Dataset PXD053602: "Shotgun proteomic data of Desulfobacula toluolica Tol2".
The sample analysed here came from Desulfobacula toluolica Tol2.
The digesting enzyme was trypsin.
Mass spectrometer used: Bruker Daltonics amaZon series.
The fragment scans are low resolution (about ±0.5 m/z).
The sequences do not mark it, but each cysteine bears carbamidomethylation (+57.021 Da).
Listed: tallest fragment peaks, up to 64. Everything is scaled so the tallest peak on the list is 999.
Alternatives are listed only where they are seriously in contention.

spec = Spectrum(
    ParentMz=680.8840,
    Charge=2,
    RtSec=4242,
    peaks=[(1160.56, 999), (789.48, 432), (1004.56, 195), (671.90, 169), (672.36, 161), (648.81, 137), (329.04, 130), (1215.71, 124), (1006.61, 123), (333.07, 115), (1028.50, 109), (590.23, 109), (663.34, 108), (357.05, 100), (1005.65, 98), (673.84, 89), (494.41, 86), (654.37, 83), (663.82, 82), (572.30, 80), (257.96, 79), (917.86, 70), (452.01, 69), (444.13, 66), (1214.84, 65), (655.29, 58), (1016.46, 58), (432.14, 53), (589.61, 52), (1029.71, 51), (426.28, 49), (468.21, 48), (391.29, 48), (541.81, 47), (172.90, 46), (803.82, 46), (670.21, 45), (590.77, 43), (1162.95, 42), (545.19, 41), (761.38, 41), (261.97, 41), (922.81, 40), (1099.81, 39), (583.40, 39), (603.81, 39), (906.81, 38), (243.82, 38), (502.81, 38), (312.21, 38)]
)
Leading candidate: SLGVSKPFLVADK
Conf.: very strong
Also possible: none
Modified residues: none; Formula: C63H105N15O18; Explained intensity: 57%; From protein: Adh3: iron-containing alcohol dehydrogenase (adh3, K0NQ24); Residues: 32-44; Organism: Desulfobacula toluolica; Neutral mass: 1359.753 Da; Stretches of unproven order: S1-L2, P7-F8, D12-K13
Peak annotations:
172.90 a2
257.96 b3
261.97 y2
329.04 a4
333.07 y3
357.05 b4
426.28 b5-H2O
432.14 y4
444.13 b5
502.81 y9++
545.19 y5
572.30 b6
671.90 prec-H2O++
789.48 y7
1004.56 y9
1005.65 y9 isotope
1028.50 b10
1160.56 y11